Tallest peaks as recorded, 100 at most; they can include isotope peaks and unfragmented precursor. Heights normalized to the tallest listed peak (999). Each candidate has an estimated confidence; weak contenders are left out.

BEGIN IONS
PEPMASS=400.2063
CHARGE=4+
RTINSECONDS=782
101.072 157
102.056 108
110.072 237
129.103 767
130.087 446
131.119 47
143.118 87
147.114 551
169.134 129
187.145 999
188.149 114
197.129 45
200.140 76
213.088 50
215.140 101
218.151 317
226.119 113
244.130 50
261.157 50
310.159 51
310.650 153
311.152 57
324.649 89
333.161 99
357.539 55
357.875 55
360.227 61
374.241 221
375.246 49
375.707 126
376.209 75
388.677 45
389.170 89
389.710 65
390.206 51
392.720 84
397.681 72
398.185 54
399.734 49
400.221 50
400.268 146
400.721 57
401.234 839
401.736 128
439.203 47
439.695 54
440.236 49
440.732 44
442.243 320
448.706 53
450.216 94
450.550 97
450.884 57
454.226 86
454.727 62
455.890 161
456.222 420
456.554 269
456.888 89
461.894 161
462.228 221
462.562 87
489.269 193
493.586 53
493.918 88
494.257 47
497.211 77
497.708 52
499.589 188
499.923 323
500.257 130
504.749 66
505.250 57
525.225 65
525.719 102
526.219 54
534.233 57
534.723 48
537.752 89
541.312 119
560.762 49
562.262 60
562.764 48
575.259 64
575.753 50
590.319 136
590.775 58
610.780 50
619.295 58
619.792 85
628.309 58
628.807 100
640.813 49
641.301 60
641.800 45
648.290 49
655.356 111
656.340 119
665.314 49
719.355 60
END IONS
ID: TLQNREHETN[Deamidated]GVAK
Conf.: 99%
Elemental formula: C65H108N22O25
Monoisotopic mass: 1596.7856 Da
Share of listed intensity explained: 47%
Protein match: Signal transducer and activator of transcription 1-alpha/beta (STAT1, P42224)
Residues: 176-189
Precursor neutral mass: 1596.796 Da
Identified fragments: 187.15 a(2); 129.10 y(1)-H2O; 147.11 y(1); 130.09 y(1)-NH3; 499.92 y(13)³⁺+i; 218.15 y(2); 110.07 imm H; 374.24 y(4); 462.23 y(12)³⁺+i; 489.27 y(5); 499.59 y(13)³⁺; 461.89 y(12)³⁺; 101.07 imm Q; 590.32 y(6); 500.26 y(13)³⁺+2i; 188.15 a(2)+i; 102.06 imm E; 215.14 b(2); 462.56 y(12)³⁺+2i; 619.79 y(11)-NH3²⁺; 200.14 y(2)-H2O; 504.75 b(8)²⁺; 719.36 y(7); 641.30 b(11)²⁺; 628.31 y(11)²⁺; 505.25 b(8)²⁺+i; 375.25 y(4)+i; 641.80 b(11)²⁺+i; 197.13 b(2)-H2O

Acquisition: This one is from Homo sapiens. Experimental condition: method: Q Exactive, LC-MS/MS. The proteins had been digested by trypsin. Ions fragmented via HCD.